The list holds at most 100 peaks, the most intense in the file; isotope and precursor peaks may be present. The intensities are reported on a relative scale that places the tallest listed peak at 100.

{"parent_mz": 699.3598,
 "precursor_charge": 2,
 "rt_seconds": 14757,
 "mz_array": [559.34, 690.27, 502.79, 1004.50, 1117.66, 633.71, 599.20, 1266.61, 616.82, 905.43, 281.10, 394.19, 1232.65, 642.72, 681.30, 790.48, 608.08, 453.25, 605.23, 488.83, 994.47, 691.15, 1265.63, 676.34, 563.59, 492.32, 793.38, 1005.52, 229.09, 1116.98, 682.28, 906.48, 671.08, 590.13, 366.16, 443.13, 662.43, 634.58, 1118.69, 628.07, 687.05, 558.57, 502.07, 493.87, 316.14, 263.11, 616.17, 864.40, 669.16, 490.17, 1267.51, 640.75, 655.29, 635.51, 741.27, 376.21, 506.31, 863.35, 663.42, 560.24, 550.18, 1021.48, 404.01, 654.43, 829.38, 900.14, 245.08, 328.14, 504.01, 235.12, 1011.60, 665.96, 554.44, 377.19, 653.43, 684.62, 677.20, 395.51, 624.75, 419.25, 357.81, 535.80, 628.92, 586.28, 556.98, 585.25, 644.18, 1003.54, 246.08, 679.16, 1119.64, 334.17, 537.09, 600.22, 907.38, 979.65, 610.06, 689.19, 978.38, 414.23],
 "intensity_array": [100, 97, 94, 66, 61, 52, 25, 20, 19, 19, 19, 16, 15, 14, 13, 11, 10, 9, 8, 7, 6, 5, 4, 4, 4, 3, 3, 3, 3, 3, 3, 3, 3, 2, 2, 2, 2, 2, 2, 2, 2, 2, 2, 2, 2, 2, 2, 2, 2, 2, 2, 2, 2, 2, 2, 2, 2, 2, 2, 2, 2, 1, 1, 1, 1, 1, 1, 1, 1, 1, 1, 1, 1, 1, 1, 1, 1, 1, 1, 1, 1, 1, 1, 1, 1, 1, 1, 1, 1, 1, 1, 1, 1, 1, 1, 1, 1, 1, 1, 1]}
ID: [TMT6plex]-FDLGQDVIDF (very strong)
PTMs: a TMT 6/10/11-plex tag on the N-terminus; Theoretical neutral mass: 1396.7077 Da; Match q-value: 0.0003; Precursor neutral mass: 1396.705 Da; Specificity: one end was not made by the enzyme; Order not shown by the fragments: F1-D2
Explained peaks: y2+ (281.10), y3+ (394.19), b2+ (492.32), b3+ (605.23), b4+ (662.43), precursor-H2O++ (690.27), b5+ (790.48), y7+ (793.38), b6+ (905.43), b7+ (1004.50), b7+ M+1 (1005.52), b8+ (1117.66), b8+ M+1 (1118.69), b9+ (1232.65)

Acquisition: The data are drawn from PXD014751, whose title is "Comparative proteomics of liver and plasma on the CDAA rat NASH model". Sampled organism(s): Rattus norvegicus. Recorded for this sample: strain: Han Wistar (RjHan:WI); time: 12 weeks on diet; diet: CDAA and CSAA animals mixed in one TMT plex. Proteolytic enzyme: trypsin. The instrument in this experiment was Orbitrap Fusion Lumos; ions were fragmented by CID. The fragment scans are low resolution (about ±0.5 m/z).